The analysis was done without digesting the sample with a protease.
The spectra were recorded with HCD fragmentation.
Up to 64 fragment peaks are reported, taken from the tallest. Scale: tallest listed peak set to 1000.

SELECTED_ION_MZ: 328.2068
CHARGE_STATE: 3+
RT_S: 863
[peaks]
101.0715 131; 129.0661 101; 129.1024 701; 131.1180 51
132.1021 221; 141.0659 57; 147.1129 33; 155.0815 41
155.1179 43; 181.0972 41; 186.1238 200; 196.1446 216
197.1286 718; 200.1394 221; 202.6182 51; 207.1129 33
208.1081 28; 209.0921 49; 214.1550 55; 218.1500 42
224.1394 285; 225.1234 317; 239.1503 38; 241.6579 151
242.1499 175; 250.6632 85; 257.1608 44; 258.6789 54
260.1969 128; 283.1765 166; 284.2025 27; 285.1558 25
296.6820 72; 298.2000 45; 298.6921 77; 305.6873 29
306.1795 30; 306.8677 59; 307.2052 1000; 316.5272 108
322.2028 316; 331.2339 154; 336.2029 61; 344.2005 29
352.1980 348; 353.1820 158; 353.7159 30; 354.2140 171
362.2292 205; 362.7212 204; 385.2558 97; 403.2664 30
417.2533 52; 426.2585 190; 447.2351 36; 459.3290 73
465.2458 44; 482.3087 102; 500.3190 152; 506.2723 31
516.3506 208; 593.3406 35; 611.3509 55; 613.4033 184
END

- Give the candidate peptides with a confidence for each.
  QLQPGKAKL, 0.99

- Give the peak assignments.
  a1: 101.0715
y1: 132.1021
int. PG: 155.0815
int. GK: 186.1238
int. KA: 200.1394
a2: 214.1550
b2-H2O: 224.1394
b2-NH3: 225.1234
b2: 242.1499
int. GKA: 257.1608
y5^2+: 258.6789
y2: 260.1969
int. PGK: 283.1765
y6-NH3^2+: 298.6921
y6^2+: 307.2052
parent-H2O^3+: 322.2028
y3: 331.2339
b3-H2O: 352.1980
b3-NH3: 353.1820
int. PGKA: 354.2140
y7-NH3^2+: 362.7212
int. GKAK: 385.2558
b8-H2O^2+: 417.2533
b8^2+: 426.2585
y4: 459.3290
int. PGKAK: 482.3087
b5-H2O: 506.2723
y5: 516.3506
y6: 613.4033